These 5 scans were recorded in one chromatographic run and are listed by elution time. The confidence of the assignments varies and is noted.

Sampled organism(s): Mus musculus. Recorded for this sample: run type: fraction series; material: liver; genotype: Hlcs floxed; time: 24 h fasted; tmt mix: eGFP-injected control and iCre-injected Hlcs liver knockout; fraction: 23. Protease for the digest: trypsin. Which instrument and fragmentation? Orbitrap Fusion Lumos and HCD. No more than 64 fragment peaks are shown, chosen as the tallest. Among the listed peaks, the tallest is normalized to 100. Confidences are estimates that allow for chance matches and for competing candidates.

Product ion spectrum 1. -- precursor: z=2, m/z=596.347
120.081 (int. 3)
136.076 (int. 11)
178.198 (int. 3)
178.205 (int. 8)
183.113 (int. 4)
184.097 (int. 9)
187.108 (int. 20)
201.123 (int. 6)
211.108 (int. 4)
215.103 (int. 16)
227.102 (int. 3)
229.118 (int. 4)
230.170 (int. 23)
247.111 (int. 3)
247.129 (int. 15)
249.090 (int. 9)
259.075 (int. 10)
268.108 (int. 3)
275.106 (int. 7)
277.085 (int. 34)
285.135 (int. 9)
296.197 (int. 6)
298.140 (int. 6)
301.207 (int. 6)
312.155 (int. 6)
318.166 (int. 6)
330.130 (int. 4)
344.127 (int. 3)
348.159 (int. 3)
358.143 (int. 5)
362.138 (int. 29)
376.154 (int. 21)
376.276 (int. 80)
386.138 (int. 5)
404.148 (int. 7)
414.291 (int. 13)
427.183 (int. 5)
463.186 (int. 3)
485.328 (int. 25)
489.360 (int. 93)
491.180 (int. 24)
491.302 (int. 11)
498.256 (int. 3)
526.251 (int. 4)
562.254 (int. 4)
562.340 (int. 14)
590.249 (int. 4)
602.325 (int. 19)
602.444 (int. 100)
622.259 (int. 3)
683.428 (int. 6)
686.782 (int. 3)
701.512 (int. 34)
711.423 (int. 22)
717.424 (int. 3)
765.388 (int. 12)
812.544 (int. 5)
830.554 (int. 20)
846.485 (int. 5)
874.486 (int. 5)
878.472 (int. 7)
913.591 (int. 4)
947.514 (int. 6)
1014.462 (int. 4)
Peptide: DVM[+15.9949]EVILK[+229.1629]
Confidence in the match: 99%
Bonds covered: 6 of 7
Organism: Mus musculus
Annotation:
120.081 (int. 3) unassigned
136.076 (int. 11) unassigned
178.198 (int. 3) unassigned
178.205 (int. 8) unassigned
183.113 (int. 4) unassigned
184.097 (int. 9) unassigned
187.108 (int. 20) a2
201.123 (int. 6) int EV-CO
211.108 (int. 4) int EV-H2O
215.103 (int. 16) b2
227.102 (int. 3) unassigned
229.118 (int. 4) int EV
230.170 (int. 23) tag ion
247.111 (int. 3) int VM[+15.9949]
247.129 (int. 15) unassigned
249.090 (int. 9) int M[+15.9949]E-CO
259.075 (int. 10) int M[+15.9949]E-H2O
268.108 (int. 3) unassigned
275.106 (int. 7) unassigned
277.085 (int. 34) int M[+15.9949]E
285.135 (int. 9) unassigned
296.197 (int. 6) unassigned
298.140 (int. 6) b3-CH4SO
301.207 (int. 6) unassigned
312.155 (int. 6) unassigned
318.166 (int. 6) unassigned
330.130 (int. 4) unassigned
344.127 (int. 3) b3-H2O
348.159 (int. 3) unassigned
358.143 (int. 5) int VM[+15.9949]E-H2O
362.138 (int. 29) b3
376.154 (int. 21) int VM[+15.9949]E
376.276 (int. 80) y1
386.138 (int. 5) unassigned
404.148 (int. 7) unassigned
414.291 (int. 13) unassigned
427.183 (int. 5) b4-CH4SO
463.186 (int. 3) a4
485.328 (int. 25) unassigned
489.360 (int. 93) y2
491.180 (int. 24) b4
491.302 (int. 11) unassigned
498.256 (int. 3) unassigned
526.251 (int. 4) b5-CH4SO
562.254 (int. 4) a5
562.340 (int. 14) unassigned
590.249 (int. 4) b5
602.325 (int. 19) unassigned
602.444 (int. 100) y3
622.259 (int. 3) unassigned
683.428 (int. 6) unassigned
686.782 (int. 3) unassigned
701.512 (int. 34) y4
711.423 (int. 22) unassigned
717.424 (int. 3) unassigned
765.388 (int. 12) unassigned
812.544 (int. 5) y5-H2O
830.554 (int. 20) y5
846.485 (int. 5) unassigned
874.486 (int. 5) unassigned
878.472 (int. 7) unassigned
913.591 (int. 4) y6-CH4SO
947.514 (int. 6) unassigned
1014.462 (int. 4) unassigned

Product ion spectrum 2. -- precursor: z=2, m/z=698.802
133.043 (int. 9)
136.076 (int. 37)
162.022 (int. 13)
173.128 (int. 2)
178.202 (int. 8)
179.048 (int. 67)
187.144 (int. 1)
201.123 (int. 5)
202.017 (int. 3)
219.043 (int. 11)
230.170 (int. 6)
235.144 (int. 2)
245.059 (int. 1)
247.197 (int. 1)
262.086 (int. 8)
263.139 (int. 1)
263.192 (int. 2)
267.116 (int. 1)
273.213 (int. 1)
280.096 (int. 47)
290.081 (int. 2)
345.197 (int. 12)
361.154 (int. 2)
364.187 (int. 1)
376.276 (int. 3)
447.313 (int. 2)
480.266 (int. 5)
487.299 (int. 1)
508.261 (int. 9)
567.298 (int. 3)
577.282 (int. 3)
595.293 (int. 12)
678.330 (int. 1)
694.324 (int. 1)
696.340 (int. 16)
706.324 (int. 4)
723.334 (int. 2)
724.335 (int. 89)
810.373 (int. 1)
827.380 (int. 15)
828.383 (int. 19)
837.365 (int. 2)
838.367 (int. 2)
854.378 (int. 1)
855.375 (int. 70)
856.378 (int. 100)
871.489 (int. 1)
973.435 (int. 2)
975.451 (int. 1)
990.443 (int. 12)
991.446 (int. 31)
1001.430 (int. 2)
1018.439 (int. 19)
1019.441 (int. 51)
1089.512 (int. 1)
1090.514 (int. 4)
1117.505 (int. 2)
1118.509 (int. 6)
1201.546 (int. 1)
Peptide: [+229.1629]-DYSEMYVTC[+57.0215]
Confidence in the match: 99%
Bonds covered: 8 of 8
Organism: Mus musculus
Annotation:
133.043 (int. 9) imm C(cam)
136.076 (int. 37) imm Y
162.022 (int. 13) unassigned
173.128 (int. 2) int VT-CO
178.202 (int. 8) unassigned
179.048 (int. 67) y1
187.144 (int. 1) unassigned
201.123 (int. 5) int VT
202.017 (int. 3) unassigned
219.043 (int. 11) unassigned
230.170 (int. 6) tag ion
235.144 (int. 2) int YV-CO
245.059 (int. 1) unassigned
247.197 (int. 1) unassigned
262.086 (int. 8) y2-H2O
263.139 (int. 1) int YV
263.192 (int. 2) unassigned
267.116 (int. 1) unassigned
273.213 (int. 1) unassigned
280.096 (int. 47) y2
290.081 (int. 2) unassigned
345.197 (int. 12) b1
361.154 (int. 2) y3-H2O
364.187 (int. 1) int YVT
376.276 (int. 3) unassigned
447.313 (int. 2) unassigned
480.266 (int. 5) a2
487.299 (int. 1) unassigned
508.261 (int. 9) b2
567.298 (int. 3) a3
577.282 (int. 3) b3-H2O
595.293 (int. 12) b3
678.330 (int. 1) unassigned
694.324 (int. 1) unassigned
696.340 (int. 16) a4
706.324 (int. 4) b4-H2O
723.334 (int. 2) unassigned
724.335 (int. 89) b4
810.373 (int. 1) unassigned
827.380 (int. 15) a5
828.383 (int. 19) unassigned
837.365 (int. 2) b5-H2O
838.367 (int. 2) unassigned
854.378 (int. 1) unassigned
855.375 (int. 70) b5
856.378 (int. 100) unassigned
871.489 (int. 1) unassigned
973.435 (int. 2) unassigned
975.451 (int. 1) unassigned
990.443 (int. 12) a6
991.446 (int. 31) unassigned
1001.430 (int. 2) unassigned
1018.439 (int. 19) b6
1019.441 (int. 51) unassigned
1089.512 (int. 1) a7
1090.514 (int. 4) unassigned
1117.505 (int. 2) b7
1118.509 (int. 6) unassigned
1201.546 (int. 1) unassigned

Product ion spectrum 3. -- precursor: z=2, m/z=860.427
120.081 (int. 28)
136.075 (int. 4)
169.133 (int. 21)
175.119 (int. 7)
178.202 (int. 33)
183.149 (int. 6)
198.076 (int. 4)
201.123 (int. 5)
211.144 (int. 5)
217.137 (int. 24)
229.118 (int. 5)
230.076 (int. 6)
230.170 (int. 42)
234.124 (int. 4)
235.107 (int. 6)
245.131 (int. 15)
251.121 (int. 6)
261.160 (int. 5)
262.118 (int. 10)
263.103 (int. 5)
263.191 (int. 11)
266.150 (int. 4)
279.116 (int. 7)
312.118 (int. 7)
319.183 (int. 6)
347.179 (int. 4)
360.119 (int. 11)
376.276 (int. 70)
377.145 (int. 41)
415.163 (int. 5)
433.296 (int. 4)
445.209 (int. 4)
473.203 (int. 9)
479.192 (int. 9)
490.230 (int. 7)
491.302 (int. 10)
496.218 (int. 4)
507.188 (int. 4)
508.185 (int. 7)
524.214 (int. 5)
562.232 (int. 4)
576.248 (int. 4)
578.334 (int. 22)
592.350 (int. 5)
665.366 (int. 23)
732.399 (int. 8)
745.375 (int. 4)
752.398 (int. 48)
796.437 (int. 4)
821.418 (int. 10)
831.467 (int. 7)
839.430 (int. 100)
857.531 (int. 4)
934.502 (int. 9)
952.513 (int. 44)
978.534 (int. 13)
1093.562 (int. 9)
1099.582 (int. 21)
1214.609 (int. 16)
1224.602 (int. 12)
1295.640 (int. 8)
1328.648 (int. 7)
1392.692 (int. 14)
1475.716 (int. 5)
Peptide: LMFNDFLSSSSDK[+229.1629]
Confidence in the match: 99%
Bonds covered: 11 of 12
Organism: Mus musculus
Annotation:
120.081 (int. 28) imm F
136.075 (int. 4) unassigned
169.133 (int. 21) unassigned
175.119 (int. 7) unassigned
178.202 (int. 33) unassigned
183.149 (int. 6) unassigned
198.076 (int. 4) unassigned
201.123 (int. 5) int LS
211.144 (int. 5) unassigned
217.137 (int. 24) a2
229.118 (int. 5) unassigned
230.076 (int. 6) int ND
230.170 (int. 42) tag ion
234.124 (int. 4) int FN-CO
235.107 (int. 6) int DF-CO
245.131 (int. 15) b2
251.121 (int. 6) int MF-CO
261.160 (int. 5) int FL
262.118 (int. 10) int FN
263.103 (int. 5) int DF
263.191 (int. 11) unassigned
266.150 (int. 4) unassigned
279.116 (int. 7) int MF
312.118 (int. 7) unassigned
319.183 (int. 6) unassigned
347.179 (int. 4) unassigned
360.119 (int. 11) unassigned
376.276 (int. 70) y1
377.145 (int. 41) int FND
415.163 (int. 5) unassigned
433.296 (int. 4) unassigned
445.209 (int. 4) unassigned
473.203 (int. 9) unassigned
479.192 (int. 9) unassigned
490.230 (int. 7) int NDFL
491.302 (int. 10) y2
496.218 (int. 4) unassigned
507.188 (int. 4) unassigned
508.185 (int. 7) int MFND
524.214 (int. 5) int FNDF
562.232 (int. 4) unassigned
576.248 (int. 4) unassigned
578.334 (int. 22) y3
592.350 (int. 5) unassigned
665.366 (int. 23) y4
732.399 (int. 8) unassigned
745.375 (int. 4) unassigned
752.398 (int. 48) y5
796.437 (int. 4) unassigned
821.418 (int. 10) y6-H2O
831.467 (int. 7) unassigned
839.430 (int. 100) y6
857.531 (int. 4) unassigned
934.502 (int. 9) y7-H2O
952.513 (int. 44) y7
978.534 (int. 13) unassigned
1093.562 (int. 9) unassigned
1099.582 (int. 21) y8
1214.609 (int. 16) y9
1224.602 (int. 12) unassigned
1295.640 (int. 8) unassigned
1328.648 (int. 7) y10
1392.692 (int. 14) unassigned
1475.716 (int. 5) y11

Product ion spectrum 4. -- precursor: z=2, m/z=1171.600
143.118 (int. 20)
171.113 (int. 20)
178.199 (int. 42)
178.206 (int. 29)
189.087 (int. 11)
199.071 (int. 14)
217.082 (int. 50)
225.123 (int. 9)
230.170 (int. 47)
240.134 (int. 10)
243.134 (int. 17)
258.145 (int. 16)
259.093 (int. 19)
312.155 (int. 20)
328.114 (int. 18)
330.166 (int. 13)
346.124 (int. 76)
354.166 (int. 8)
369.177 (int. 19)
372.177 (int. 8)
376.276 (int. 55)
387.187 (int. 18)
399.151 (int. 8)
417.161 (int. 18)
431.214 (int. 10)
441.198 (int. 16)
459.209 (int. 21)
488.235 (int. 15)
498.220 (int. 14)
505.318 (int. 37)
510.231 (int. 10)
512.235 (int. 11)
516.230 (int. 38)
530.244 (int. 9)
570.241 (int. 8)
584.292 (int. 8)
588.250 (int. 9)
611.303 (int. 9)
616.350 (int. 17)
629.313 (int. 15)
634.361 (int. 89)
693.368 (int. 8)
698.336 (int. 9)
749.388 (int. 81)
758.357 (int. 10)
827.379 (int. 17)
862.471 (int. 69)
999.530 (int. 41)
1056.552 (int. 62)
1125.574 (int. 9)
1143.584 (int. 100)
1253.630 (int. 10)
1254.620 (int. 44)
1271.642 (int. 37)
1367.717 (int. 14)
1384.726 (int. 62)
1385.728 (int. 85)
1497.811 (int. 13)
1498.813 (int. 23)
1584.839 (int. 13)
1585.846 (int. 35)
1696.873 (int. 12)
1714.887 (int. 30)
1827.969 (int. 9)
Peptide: AVSEEIESILQSGHLDEEK[+229.1629]
Confidence in the match: 99%
Bonds covered: 17 of 18
Organism: Mus musculus
Annotation:
143.118 (int. 20) a2
171.113 (int. 20) b2
178.199 (int. 42) unassigned
178.206 (int. 29) unassigned
189.087 (int. 11) int SE-CO
199.071 (int. 14) int SE-H2O
217.082 (int. 50) int SE
225.123 (int. 9) int EI-H2O
230.170 (int. 47) tag ion
240.134 (int. 10) b3-H2O
243.134 (int. 17) int EI
258.145 (int. 16) b3
259.093 (int. 19) int EE
312.155 (int. 20) int IES-H2O
328.114 (int. 18) int SEE-H2O
330.166 (int. 13) int IES
346.124 (int. 76) int SEE
354.166 (int. 8) int EEI-H2O
369.177 (int. 19) b4-H2O
372.177 (int. 8) int EEI
376.276 (int. 55) y1
387.187 (int. 18) b4
399.151 (int. 8) unassigned
417.161 (int. 18) unassigned
431.214 (int. 10) unassigned
441.198 (int. 16) unassigned
459.209 (int. 21) int SEEI
488.235 (int. 15) a5
498.220 (int. 14) b5-H2O
505.318 (int. 37) y2
510.231 (int. 10) unassigned
512.235 (int. 11) unassigned
516.230 (int. 38) b5
530.244 (int. 9) unassigned
570.241 (int. 8) unassigned
584.292 (int. 8) unassigned
588.250 (int. 9) unassigned
611.303 (int. 9) b6-H2O
616.350 (int. 17) y3-H2O
629.313 (int. 15) b6
634.361 (int. 89) y3
693.368 (int. 8) unassigned
698.336 (int. 9) unassigned
749.388 (int. 81) y4
758.357 (int. 10) b7
827.379 (int. 17) b8-H2O
862.471 (int. 69) y5
999.530 (int. 41) y6
1056.552 (int. 62) y7
1125.574 (int. 9) y8-H2O
1143.584 (int. 100) y8
1253.630 (int. 10) y9-H2O
1254.620 (int. 44) y9-NH3
1271.642 (int. 37) y9
1367.717 (int. 14) unassigned
1384.726 (int. 62) y10
1385.728 (int. 85) y10 M+1
1497.811 (int. 13) y11
1498.813 (int. 23) y11 M+1
1584.839 (int. 13) y12
1585.846 (int. 35) unassigned
1696.873 (int. 12) y13-NH3
1714.887 (int. 30) unassigned
1827.969 (int. 9) unassigned

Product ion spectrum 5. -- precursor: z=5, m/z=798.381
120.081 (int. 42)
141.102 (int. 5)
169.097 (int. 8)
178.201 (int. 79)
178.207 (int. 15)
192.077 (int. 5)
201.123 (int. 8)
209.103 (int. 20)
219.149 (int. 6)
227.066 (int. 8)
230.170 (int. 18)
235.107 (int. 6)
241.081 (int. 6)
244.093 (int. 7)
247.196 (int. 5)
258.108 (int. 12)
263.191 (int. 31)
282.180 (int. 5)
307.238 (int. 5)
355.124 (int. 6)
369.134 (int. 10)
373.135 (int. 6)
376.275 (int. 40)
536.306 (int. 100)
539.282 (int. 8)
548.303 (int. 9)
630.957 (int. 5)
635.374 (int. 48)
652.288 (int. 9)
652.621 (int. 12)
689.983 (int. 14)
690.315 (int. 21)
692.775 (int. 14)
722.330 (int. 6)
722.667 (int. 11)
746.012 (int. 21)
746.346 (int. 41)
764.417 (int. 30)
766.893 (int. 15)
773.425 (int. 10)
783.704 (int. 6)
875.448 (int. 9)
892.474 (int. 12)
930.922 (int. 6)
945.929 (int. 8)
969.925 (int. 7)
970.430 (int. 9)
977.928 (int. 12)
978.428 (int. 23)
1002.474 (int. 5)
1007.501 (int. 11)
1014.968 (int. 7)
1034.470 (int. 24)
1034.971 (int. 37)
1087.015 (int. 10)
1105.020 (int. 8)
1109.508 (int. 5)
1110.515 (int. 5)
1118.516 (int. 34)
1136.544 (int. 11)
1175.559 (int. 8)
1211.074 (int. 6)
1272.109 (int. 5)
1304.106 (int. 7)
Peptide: [+229.1629]-AHC[+57.0215]LSEVEHDTM[+31.9898]PADLPAIAADFVEDQEVC[+57.0215]K[+229.1629]
Confidence in the match: 35%
Annotation:
120.081 (int. 42) imm F
141.102 (int. 5) int PA-CO
169.097 (int. 8) int PA
178.201 (int. 79) unassigned
178.207 (int. 15) unassigned
192.077 (int. 5) unassigned
201.123 (int. 8) int LS
209.103 (int. 20) unassigned
219.149 (int. 6) unassigned
227.066 (int. 8) unassigned
230.170 (int. 18) tag ion
235.107 (int. 6) unassigned
241.081 (int. 6) unassigned
244.093 (int. 7) int DQ
247.196 (int. 5) unassigned
258.108 (int. 12) int QE
263.191 (int. 31) unassigned
282.180 (int. 5) int LPA
307.238 (int. 5) unassigned
355.124 (int. 6) int EDQ-H2O
369.134 (int. 10) unassigned
373.135 (int. 6) int EDQ
376.275 (int. 40) y1
536.306 (int. 100) y2
539.282 (int. 8) int PAIAAD
548.303 (int. 9) unassigned
630.957 (int. 5) unassigned
635.374 (int. 48) y3
652.288 (int. 9) b15+++
652.621 (int. 12) b15+++ M+1
689.983 (int. 14) b16+++
690.315 (int. 21) b16+++ M+1
692.775 (int. 14) unassigned
722.330 (int. 6) b17+++
722.667 (int. 11) b17+++ M+1
746.012 (int. 21) b18+++
746.346 (int. 41) b18+++ M+1
764.417 (int. 30) y4
766.893 (int. 15) unassigned
773.425 (int. 10) unassigned
783.704 (int. 6) b19+++
875.448 (int. 9) y5-NH3
892.474 (int. 12) y5
930.922 (int. 6) unassigned
945.929 (int. 8) unassigned
969.925 (int. 7) unassigned
970.430 (int. 9) unassigned
977.928 (int. 12) b15++
978.428 (int. 23) b15++ M+1
1002.474 (int. 5) unassigned
1007.501 (int. 11) y6
1014.968 (int. 7) unassigned
1034.470 (int. 24) b16++
1034.971 (int. 37) b16++ M+1
1087.015 (int. 10) unassigned
1105.020 (int. 8) unassigned
1109.508 (int. 5) b18-H2O++
1110.515 (int. 5) unassigned
1118.516 (int. 34) b18++
1136.544 (int. 11) y7
1175.559 (int. 8) unassigned
1211.074 (int. 6) unassigned
1272.109 (int. 5) unassigned
1304.106 (int. 7) unassigned